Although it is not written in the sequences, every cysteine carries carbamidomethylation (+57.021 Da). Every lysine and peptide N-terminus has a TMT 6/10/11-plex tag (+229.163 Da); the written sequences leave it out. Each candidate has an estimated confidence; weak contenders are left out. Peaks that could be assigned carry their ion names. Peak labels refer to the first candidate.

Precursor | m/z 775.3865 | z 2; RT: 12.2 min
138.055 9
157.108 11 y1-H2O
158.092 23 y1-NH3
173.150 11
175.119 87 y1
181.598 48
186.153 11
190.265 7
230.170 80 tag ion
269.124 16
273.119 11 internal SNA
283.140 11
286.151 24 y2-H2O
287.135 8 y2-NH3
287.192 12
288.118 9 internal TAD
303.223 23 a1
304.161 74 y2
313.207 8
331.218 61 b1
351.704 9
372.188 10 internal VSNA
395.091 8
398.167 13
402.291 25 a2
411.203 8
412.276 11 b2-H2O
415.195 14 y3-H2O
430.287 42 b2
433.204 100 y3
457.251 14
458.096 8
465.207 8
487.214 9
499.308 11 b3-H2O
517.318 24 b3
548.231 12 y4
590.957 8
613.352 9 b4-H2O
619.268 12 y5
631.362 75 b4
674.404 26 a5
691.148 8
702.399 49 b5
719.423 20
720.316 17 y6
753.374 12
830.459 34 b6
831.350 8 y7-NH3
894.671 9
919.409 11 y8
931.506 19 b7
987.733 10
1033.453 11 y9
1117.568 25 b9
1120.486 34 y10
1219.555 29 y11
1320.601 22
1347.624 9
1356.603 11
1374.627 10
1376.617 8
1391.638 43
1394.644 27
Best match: TVSNAQTADEER (confidence 0.99)
Modifications: only the fixed ones; Cleavages seen: 11 of 11; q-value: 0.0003

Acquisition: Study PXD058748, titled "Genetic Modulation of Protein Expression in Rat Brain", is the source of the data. The sample was obtained from Rattus norvegicus. Sample details: material: whole brain. Digestion protease: trypsin. Instrument and fragmentation method: Orbitrap Fusion, HCD.